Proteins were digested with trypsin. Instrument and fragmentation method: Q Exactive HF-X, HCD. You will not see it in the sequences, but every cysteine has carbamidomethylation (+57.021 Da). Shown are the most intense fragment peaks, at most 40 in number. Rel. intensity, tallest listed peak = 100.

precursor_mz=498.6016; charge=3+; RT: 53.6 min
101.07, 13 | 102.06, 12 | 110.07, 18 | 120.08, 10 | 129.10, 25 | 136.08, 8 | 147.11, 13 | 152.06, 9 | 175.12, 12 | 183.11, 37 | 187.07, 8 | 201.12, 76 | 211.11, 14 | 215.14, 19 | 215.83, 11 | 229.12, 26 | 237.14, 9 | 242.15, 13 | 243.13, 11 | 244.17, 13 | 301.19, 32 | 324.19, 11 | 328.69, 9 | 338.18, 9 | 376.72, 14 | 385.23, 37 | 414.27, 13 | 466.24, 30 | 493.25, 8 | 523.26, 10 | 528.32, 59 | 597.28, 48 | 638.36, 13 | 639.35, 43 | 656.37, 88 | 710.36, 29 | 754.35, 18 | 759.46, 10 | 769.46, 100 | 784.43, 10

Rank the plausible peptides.
#1 KRLEEQLMQYR (0.99)

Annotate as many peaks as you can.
{"y1+": 175.12, "y2+": 338.18, "y3+": 466.24, "y4+": 597.28, "y5+": 710.36, "b5+": 656.37, "b5++": 328.69, "b6+": 784.43, "b5-H2O+": 638.36, "b5-NH3+": 639.35, "imm. Q": 101.07, "imm. E": 102.06, "imm. Y": 136.08}
Probably co-isolated: EVLQNLGPK, 2+, precursor 499.29. Ions: y1+ 147.11, b2+ 229.12, y2+ 244.17, y3+ 301.19, y4+ 414.27, y5+ 528.32, y7+ 769.46